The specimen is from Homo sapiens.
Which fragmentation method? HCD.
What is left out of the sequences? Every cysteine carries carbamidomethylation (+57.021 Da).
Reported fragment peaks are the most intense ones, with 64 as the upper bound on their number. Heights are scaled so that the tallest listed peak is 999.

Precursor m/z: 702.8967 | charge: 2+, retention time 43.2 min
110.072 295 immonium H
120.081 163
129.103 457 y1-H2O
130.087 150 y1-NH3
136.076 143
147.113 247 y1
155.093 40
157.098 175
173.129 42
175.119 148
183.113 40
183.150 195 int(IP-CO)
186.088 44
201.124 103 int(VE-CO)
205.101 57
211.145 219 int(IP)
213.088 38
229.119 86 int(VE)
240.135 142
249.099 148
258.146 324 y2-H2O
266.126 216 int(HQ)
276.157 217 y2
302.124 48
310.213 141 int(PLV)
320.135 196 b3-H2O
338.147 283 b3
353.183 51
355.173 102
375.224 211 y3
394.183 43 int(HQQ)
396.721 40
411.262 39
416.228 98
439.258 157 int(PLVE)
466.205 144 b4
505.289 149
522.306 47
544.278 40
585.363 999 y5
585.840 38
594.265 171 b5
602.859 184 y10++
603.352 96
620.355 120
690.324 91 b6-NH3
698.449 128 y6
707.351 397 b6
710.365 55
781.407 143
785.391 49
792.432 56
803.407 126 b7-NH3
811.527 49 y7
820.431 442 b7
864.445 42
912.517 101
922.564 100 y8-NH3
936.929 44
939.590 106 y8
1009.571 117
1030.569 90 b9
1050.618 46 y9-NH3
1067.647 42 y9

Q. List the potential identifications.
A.
1. AEHQQLIPLVEK (99%)

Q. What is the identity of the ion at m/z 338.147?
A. What appears at m/z 338.147 is b3, namely the first 3 residues (AEH), charge 1+.

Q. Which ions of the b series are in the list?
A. b3, b4, b5, b6, b7 and b9.

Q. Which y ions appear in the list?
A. y1, y2, y3, y5, y6, y7, y8, y9 and y10.